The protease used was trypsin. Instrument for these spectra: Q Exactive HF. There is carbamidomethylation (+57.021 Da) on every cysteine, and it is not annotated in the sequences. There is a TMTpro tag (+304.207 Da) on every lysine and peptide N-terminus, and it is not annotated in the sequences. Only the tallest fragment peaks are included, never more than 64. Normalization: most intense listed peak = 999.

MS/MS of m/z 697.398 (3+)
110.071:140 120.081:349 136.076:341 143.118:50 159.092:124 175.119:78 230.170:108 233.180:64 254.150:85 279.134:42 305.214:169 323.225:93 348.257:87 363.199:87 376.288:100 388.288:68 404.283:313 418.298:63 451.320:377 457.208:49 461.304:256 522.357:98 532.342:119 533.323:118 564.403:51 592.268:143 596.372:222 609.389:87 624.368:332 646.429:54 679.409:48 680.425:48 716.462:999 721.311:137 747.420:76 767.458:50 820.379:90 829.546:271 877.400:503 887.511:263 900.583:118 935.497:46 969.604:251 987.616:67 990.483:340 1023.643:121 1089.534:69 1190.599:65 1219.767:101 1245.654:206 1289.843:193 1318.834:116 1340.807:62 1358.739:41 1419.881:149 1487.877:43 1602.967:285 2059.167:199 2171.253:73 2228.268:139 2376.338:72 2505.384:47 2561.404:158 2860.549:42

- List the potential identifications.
  GGILAIASLIGVEGGN(deam)STR - probable, 95%

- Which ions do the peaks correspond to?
  175.119: y1; 363.199: y3; 592.268: y6; 721.311: y7; 820.379: y8; 877.400: y9; 990.483: y10; 1190.599: y12; 532.342: b3; 716.462: b5; 829.546: b6; 900.583: b7; 987.616: b8; 969.604: b8-H2O; 305.214: intact tag

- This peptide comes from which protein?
  Serine/threonine-protein kinase mTOR (Mtor, P42346), residues 85 to 103.

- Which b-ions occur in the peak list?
  b3, b5, b6, b7 and b8.

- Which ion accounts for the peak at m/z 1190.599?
  The peak at m/z 1190.599 comes from y12, that is, the last 12 residues (SLIGVEGGNSTR), charge 1+.